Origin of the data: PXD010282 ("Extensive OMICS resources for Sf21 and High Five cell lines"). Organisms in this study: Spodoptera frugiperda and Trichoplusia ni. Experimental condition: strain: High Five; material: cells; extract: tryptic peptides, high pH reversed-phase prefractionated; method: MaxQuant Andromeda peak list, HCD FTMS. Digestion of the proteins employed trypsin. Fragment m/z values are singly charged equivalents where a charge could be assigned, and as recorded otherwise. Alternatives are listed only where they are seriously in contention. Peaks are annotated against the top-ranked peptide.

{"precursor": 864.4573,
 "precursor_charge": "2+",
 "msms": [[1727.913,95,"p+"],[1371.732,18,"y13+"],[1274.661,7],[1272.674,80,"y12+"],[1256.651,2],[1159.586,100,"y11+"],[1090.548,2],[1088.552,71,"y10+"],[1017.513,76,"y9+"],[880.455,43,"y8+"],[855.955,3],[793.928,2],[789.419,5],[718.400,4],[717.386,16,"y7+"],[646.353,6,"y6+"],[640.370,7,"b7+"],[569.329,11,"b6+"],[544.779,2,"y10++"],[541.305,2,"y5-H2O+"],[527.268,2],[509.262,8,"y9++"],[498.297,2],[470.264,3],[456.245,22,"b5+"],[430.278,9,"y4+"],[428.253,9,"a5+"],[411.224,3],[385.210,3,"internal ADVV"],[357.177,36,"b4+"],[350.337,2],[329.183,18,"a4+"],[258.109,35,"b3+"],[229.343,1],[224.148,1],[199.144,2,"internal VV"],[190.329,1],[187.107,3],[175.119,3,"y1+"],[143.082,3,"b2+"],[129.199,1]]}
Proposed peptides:
  AADVVLAAHYASEAALR [confident, 99%]
PTMs: none
Formula: C76H122N22O24
Theoretical neutral mass: 1726.9002 Da
Precursor mass error: -0.1 ppm
Explained intensity: 94%
Bond coverage: 12 of 16
Taxon: Trichoplusia ni